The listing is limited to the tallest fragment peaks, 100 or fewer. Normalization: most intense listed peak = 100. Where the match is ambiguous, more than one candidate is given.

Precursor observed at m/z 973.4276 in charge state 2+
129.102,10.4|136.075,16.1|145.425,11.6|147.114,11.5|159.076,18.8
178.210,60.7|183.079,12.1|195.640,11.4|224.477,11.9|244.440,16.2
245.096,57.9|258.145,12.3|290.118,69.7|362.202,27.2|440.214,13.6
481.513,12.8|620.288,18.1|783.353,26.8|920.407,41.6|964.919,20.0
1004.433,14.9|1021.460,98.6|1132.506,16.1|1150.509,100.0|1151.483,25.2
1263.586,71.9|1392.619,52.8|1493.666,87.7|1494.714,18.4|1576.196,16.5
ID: SAMYTELETHYEESQK (0.99)
Modifications: none
Calculated monoisotopic mass: 1944.8411 Da
Precursor mass error: -0.2 ppm
Intensity explained: 73%
Residues whose order the peaks leave open: S1-A2, S14-Q15
What each peak is:
129.102	y1-H2O
136.075	imm Y
147.114	y1
159.076	b2
258.145	y2-NH3
290.118	b3
362.202	y3
620.288	y5
783.353	y6
920.407	y7
964.919	precursor-NH3++
1004.433	y8-NH3
1021.460	y8
1132.506	y9-H2O
1150.509	y9
1263.586	y10
1392.619	y11
1493.666	y12

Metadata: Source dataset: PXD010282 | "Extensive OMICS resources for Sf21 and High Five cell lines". Organisms in this study: Spodoptera frugiperda and Trichoplusia ni. Recorded for this sample: strain: High Five; material: cells; extract: tryptic peptides, high pH reversed-phase prefractionated; method: MaxQuant Andromeda peak list, HCD FTMS. The protease used was trypsin. Fragment peaks have been charge-reduced to 1+ wherever their charge could be determined.